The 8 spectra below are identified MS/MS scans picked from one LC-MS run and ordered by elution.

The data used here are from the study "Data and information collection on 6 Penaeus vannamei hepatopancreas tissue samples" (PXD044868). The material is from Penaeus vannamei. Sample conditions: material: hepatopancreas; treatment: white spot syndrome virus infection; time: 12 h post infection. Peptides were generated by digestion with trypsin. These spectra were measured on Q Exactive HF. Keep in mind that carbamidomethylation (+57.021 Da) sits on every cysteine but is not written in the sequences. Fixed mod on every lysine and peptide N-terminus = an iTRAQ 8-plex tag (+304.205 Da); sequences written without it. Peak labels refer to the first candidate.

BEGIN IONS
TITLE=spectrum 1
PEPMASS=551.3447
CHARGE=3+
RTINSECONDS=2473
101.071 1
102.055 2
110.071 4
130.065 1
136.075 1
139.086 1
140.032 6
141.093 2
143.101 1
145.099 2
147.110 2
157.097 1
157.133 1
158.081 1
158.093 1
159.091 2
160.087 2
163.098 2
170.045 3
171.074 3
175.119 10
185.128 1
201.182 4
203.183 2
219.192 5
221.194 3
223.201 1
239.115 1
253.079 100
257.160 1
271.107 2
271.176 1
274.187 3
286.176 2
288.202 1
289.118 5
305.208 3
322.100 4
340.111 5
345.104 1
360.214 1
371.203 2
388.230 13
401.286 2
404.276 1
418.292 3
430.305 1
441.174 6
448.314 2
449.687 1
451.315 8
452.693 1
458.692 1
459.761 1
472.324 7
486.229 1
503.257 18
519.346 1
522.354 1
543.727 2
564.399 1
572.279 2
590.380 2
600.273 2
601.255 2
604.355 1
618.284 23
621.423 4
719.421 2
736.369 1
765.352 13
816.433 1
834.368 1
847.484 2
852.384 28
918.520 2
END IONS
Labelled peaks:
- 451.315: y(1) +K
- 564.399: y(2) +I
- 621.423: y(3) +G
- 418.292: b(1) +L
- 519.346: b(2) +T
- 590.380: b(3) +A
- 719.421: b(4) +E
- 847.484: b(5) +Q
- 918.520: b(6) +A
- 274.187: y(2)-NH3^2
- 101.071: immonium Q
- 102.055: immonium E
Candidate peptides:
#1 LTAEQALGIK: fairly high

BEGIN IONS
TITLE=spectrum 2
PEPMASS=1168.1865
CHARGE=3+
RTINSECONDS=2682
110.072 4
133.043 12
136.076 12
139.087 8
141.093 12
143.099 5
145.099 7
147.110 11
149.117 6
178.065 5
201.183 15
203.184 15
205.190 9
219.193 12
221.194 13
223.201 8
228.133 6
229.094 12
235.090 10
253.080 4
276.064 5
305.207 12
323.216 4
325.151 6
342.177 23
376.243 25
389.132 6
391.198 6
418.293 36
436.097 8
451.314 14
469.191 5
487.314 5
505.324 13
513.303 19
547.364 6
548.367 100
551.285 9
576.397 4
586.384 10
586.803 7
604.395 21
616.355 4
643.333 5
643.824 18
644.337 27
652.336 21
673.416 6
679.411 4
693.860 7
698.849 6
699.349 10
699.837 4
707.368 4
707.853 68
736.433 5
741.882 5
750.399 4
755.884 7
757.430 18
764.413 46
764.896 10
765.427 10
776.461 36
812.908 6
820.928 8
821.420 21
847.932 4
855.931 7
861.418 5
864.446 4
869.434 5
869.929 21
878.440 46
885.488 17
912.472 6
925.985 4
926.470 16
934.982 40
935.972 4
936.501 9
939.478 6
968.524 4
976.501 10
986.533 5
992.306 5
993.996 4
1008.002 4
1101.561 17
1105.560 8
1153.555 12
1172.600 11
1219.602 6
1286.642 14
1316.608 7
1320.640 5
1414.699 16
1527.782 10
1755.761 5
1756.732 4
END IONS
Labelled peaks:
- 451.314: y(1) +K
- 548.367: y(2) +P
- 679.411: y(3) +M
- 776.461: y(4) +P
- 936.501: y(5) +C
- 1153.555: y(7) +GC
- 1316.608: y(8) +Y
- 418.293: b(1) +L
- 505.324: b(2) +S
- 604.395: b(3) +V
- 764.413: b(4) +C
- 976.501: b(6) +PD
- 1105.560: b(7) +E
- 1219.602: b(8) +N
- 1320.640: b(9) +T
- 1755.761: b(12) +CCD
- 487.314: b(2)-H2O
- 586.384: b(3)-H2O
- 576.397: a(3)
- 736.433: a(4)
- 228.133: internal-IGG
- 389.132: internal-CPM
- 436.097: internal-CCD
- 133.043: immonium C(cam)
- 136.076: immonium Y
Candidate peptides:
#1 LSVCPDENTCCDIGGGFYGCCPMPK: high

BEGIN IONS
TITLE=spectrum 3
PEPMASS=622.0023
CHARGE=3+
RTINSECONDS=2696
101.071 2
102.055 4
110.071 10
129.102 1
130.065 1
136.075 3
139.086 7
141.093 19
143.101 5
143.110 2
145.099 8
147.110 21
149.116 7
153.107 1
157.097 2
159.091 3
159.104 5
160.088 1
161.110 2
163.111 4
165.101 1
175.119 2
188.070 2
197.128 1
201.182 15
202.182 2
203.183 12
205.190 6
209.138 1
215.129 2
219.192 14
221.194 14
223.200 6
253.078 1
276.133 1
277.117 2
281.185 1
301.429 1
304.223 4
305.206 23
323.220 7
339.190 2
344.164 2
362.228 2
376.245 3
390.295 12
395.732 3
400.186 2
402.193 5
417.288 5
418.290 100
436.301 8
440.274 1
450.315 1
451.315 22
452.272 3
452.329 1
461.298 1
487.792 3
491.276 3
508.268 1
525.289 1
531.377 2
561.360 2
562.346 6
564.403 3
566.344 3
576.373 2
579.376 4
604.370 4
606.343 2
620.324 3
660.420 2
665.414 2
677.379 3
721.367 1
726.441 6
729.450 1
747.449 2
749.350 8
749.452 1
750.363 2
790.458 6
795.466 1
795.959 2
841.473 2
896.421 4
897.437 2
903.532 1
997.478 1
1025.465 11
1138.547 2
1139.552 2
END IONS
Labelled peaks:
- 451.315: y(1) +K
- 579.376: y(2) +Q
- 726.441: y(3) +F
- 362.228: b(1) +G
- 491.276: b(2) +E
- 620.324: b(3) +E
- 749.350: b(4) +E
- 896.421: b(5) +F
- 1025.465: b(6) +E
- 1138.547: b(7) +I
- 561.360: y(2)-H2O
- 562.346: y(2)-NH3
- 721.367: a(4)
- 101.071: immonium Q
- 102.055: immonium E
- 1139.552: b(7) M+1
Candidate peptides:
#1 GEEEFEIFQK: fairly high

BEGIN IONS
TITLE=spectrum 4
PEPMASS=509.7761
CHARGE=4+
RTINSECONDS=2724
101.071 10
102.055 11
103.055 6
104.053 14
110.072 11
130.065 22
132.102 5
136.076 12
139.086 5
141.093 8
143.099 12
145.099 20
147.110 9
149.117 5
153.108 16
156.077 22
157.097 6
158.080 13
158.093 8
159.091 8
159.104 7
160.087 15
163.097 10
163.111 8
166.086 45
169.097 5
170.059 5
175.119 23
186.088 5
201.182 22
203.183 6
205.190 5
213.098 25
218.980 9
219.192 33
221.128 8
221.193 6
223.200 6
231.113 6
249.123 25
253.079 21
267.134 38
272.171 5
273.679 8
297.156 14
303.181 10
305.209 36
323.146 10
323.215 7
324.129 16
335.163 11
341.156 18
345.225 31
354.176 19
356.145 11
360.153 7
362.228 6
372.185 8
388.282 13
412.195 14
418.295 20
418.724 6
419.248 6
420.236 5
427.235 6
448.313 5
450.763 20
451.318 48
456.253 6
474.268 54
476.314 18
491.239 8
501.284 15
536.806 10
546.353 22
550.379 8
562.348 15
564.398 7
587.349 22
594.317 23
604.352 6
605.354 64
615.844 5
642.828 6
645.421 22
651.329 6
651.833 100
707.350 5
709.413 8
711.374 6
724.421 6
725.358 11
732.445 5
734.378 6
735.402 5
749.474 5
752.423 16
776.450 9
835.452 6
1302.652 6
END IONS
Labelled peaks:
- 175.119: y(1) +R
- 345.225: y(3) +GL
- 474.268: y(4) +E
- 587.349: y(5) +I
- 450.763: b(5)^2
- 501.284: b(6)^2 +T
- 536.806: b(7)^2 +A
- 594.317: b(8)^2 +D
- 1302.652: b(9) +D
- 651.833: b(9)^2
- 725.358: b(10)^2 +F
- 158.093: y(1)-NH3
- 456.253: y(4)-H2O
- 642.828: b(9)-H2O^2
- 101.071: immonium Q
- 102.055: immonium E
- 305.209: whole tag
Candidate peptides:
#1 QRPVDTADDFIEGLR: high

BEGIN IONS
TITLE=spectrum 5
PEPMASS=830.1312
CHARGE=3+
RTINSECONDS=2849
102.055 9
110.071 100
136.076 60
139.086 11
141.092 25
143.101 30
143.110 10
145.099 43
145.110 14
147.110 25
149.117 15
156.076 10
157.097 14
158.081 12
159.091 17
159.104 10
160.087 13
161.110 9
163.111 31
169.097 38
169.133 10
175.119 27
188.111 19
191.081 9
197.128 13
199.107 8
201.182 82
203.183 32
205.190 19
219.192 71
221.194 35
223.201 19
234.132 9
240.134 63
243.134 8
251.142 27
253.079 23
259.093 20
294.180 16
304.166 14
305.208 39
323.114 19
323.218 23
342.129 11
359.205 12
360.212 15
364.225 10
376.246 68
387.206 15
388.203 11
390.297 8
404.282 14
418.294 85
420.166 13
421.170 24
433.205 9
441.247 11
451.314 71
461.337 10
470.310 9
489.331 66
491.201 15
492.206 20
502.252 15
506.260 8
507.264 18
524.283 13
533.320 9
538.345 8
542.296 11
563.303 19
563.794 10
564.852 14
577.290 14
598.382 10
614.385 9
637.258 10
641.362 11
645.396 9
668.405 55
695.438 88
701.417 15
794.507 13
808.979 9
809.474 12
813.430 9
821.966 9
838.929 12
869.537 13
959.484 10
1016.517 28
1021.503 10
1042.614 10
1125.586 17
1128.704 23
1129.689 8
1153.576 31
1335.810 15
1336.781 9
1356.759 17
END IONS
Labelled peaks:
- 451.314: y(1) +K
- 598.382: y(2) +F
- 695.438: y(3) +P
- 794.507: y(4) +V
- 1042.614: y(6) +FT
- 1335.810: y(9) +PPV
- 668.405: y(9)^2
- 376.246: b(1) +A
- 489.331: b(2) +L
- 701.417: b(4) +PD
- 959.484: b(6) +EE
- 1016.517: b(7) +G
- 1153.576: b(8) +H
- 577.290: b(8)^2
- 838.929: b(13)-H2O^2
- 461.337: a(2)
- 1125.586: a(8)
- 294.180: internal-PPV
- 342.129: internal-PDE
- 441.247: internal-PPVF
- 542.296: internal-PPVFT
- 641.362: internal-PPVFTV
- 102.055: immonium E
- 110.071: immonium H
Candidate peptides:
#1 ALPDEEGHPPVFTVPFK: high

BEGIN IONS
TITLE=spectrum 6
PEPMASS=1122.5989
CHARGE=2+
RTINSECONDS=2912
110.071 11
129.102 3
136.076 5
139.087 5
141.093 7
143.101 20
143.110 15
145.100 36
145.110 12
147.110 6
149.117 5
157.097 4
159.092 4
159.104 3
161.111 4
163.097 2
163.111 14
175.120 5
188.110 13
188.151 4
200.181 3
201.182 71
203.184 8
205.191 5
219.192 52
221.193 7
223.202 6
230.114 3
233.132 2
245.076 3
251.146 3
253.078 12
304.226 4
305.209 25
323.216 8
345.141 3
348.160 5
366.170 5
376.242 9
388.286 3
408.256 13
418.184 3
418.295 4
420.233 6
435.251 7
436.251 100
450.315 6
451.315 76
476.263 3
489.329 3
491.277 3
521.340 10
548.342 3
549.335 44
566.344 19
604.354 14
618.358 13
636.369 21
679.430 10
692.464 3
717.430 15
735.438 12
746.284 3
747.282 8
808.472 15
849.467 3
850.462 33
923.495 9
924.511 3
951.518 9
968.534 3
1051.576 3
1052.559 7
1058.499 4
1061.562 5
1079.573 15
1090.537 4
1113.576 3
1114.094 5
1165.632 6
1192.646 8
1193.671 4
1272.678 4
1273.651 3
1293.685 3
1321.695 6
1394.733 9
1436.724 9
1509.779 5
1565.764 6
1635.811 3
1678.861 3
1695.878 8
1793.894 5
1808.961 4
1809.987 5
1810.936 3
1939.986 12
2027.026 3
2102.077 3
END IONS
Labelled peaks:
- 451.315: y(1) +K
- 566.344: y(2) +D
- 679.430: y(3) +I
- 808.472: y(4) +E
- 923.495: y(5) +D
- 1052.559: y(6) +E
- 1165.632: y(7) +L
- 1293.685: y(8) +Q
- 1394.733: y(9) +T
- 1509.779: y(10) +D
- 1695.878: y(12) +SV
- 1808.961: y(13) +I
- 436.251: b(1) +M
- 549.335: b(2) +I
- 636.369: b(3) +S
- 735.438: b(4) +V
- 850.462: b(5) +D
- 951.518: b(6) +T
- 1079.573: b(7) +Q
- 1192.646: b(8) +L
- 1321.695: b(9) +E
- 1436.724: b(10) +D
- 1565.764: b(11) +E
- 1678.861: b(12) +I
- 1793.894: b(13) +D
- 548.342: y(2)-H2O
- 618.358: b(3)-H2O
- 717.430: b(4)-H2O
- 1061.562: b(7)-H2O
- 408.256: a(1)
- 521.340: a(2)
- 1051.576: a(7)
- 1113.576: precursor-H2O^2
- 1114.094: precursor-NH3^2
- 230.114: internal-TQ
- 245.076: internal-ED
- 345.141: internal-DTQ
Candidate peptides:
#1 MISVDTQLEDEIDK: high

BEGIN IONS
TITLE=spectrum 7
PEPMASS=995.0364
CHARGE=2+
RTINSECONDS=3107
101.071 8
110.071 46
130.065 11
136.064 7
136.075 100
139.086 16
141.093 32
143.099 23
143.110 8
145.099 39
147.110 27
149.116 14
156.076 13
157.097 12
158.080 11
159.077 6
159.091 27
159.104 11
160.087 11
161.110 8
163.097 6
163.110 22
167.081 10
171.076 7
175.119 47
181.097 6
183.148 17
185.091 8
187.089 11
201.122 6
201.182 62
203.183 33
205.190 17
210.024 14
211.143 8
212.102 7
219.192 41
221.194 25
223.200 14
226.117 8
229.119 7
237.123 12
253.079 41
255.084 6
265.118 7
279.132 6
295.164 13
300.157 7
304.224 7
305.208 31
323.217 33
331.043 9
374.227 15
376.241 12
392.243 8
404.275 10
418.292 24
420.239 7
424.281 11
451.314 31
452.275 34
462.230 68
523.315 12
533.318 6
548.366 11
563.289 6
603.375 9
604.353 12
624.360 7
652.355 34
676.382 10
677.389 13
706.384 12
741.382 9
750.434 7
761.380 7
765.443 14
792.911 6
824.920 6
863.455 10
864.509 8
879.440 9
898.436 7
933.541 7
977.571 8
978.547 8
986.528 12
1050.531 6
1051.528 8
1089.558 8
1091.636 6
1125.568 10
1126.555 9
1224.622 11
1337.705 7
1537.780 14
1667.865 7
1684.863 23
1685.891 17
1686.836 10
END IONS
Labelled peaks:
- 175.119: y(1) +R
- 462.230: y(4) +GTE
- 761.380: y(7) +LAD
- 898.436: y(8) +H
- 1125.568: y(10) +NL
- 563.289: y(10)^2
- 1224.622: y(11) +V
- 1337.705: y(12) +I
- 1537.780: y(14) +AE
- 452.275: b(1) +F
- 523.315: b(2) +A
- 652.355: b(3) +E
- 765.443: b(4) +I
- 864.509: b(5) +V
- 978.547: b(6) +N
- 1091.636: b(7) +L
- 1685.891: b(13)
- 1667.865: b(13)-H2O
- 424.281: a(1)
- 624.360: a(3)
- 986.528: precursor-NH3^2
- 110.071: immonium H
Candidate peptides:
#1 FAEIVNLHLADGTER: high

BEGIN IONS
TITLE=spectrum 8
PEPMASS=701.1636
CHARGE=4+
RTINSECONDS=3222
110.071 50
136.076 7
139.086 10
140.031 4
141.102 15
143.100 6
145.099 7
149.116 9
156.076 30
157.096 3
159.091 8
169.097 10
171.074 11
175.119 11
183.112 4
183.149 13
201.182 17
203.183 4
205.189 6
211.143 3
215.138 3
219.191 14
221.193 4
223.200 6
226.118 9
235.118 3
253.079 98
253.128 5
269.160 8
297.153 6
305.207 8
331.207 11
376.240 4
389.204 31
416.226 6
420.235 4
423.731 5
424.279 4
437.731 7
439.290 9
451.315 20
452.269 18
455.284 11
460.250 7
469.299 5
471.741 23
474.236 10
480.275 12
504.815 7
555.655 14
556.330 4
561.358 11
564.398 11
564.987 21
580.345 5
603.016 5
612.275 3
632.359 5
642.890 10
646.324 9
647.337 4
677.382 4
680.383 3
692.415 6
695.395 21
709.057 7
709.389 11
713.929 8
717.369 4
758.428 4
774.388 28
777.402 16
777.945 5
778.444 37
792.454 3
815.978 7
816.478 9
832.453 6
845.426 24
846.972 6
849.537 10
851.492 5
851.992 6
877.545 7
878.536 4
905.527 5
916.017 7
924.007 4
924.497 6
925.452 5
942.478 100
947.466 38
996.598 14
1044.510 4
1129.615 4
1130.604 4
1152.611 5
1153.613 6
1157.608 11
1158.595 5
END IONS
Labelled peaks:
- 451.315: y(1) +K
- 564.398: y(2) +L
- 849.537: y(5) +GDI
- 996.598: y(6) +F
- 455.284: b(3)^2 +GKD
- 504.815: b(4)^2 +V
- 561.358: b(5)^2 +L
- 642.890: b(6)^2 +Y
- 692.415: b(7)^2 +V
- 778.444: b(9)^2 +GD
- 846.972: b(10)^2 +H
- 564.987: b(10)^3
- 709.057: b(14)^3
- 832.453: y(12)-NH3^2
- 110.071: immonium H
- 136.076: immonium Y
- 709.389: b(14)^3 M+1
Candidate peptides:
#1 GKDVLYVGDHIFGDILK: high